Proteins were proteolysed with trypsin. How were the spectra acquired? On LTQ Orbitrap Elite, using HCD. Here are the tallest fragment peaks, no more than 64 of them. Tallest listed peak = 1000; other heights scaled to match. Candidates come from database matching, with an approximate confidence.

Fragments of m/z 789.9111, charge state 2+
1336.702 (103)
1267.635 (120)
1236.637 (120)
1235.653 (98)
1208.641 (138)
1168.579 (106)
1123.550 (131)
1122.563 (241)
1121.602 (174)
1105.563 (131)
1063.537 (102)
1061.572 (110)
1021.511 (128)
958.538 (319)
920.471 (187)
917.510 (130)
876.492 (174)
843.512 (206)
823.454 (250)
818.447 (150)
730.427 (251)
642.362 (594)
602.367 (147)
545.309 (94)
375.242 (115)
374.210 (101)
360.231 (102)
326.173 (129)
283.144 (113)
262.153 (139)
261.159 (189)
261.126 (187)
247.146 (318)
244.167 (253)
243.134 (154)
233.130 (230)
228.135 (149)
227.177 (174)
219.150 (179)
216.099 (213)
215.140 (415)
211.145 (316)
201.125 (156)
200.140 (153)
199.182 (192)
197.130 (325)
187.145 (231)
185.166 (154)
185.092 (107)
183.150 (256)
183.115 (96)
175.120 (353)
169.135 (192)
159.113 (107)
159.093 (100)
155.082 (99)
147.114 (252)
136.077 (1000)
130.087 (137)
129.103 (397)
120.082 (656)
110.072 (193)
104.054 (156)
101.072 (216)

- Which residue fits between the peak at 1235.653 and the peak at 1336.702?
  Taking the difference yields 101.049, in agreement with threonine (T), residue mass 101.048.

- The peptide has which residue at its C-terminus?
  R, arginine.

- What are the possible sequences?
  ELTNYDIQNLLSR (almost certain, 99%)

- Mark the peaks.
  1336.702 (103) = y11
1267.635 (120) = ?
1236.637 (120) = ?
1235.653 (98) = y10
1208.641 (138) = ?
1168.579 (106) = ?
1123.550 (131) = ?
1122.563 (241) = ?
1121.602 (174) = y9
1105.563 (131) = ?
1063.537 (102) = ?
1061.572 (110) = ?
1021.511 (128) = ?
958.538 (319) = y8
920.471 (187) = ?
917.510 (130) = ?
876.492 (174) = ?
843.512 (206) = y7
823.454 (250) = ?
818.447 (150) = ?
730.427 (251) = y6
642.362 (594) = ?
602.367 (147) = y5
545.309 (94) = ?
375.242 (115) = y3
374.210 (101) = ?
360.231 (102) = ?
326.173 (129) = b3-H2O
283.144 (113) = ?
262.153 (139) = y2
261.159 (189) = ?
261.126 (187) = ?
247.146 (318) = ?
244.167 (253) = ?
243.134 (154) = b2
233.130 (230) = ?
228.135 (149) = ?
227.177 (174) = ?
219.150 (179) = ?
216.099 (213) = ?
215.140 (415) = a2
211.145 (316) = ?
201.125 (156) = ?
200.140 (153) = ?
199.182 (192) = ?
197.130 (325) = ?
187.145 (231) = ?
185.166 (154) = ?
185.092 (107) = ?
183.150 (256) = ?
183.115 (96) = ?
175.120 (353) = y1
169.135 (192) = ?
159.113 (107) = ?
159.093 (100) = ?
155.082 (99) = ?
147.114 (252) = ?
136.077 (1000) = Imm-Y
130.087 (137) = ?
129.103 (397) = ?
120.082 (656) = ?
110.072 (193) = ?
104.054 (156) = ?
101.072 (216) = Imm-Q

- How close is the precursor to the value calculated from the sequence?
  The calculated m/z comes out at 789.9097, for an error of +1.7 ppm.

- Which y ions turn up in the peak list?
  y1, y2, y3, y5, y6, y7, y8, y9, y10 and y11.

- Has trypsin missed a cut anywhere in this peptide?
  Count: 0.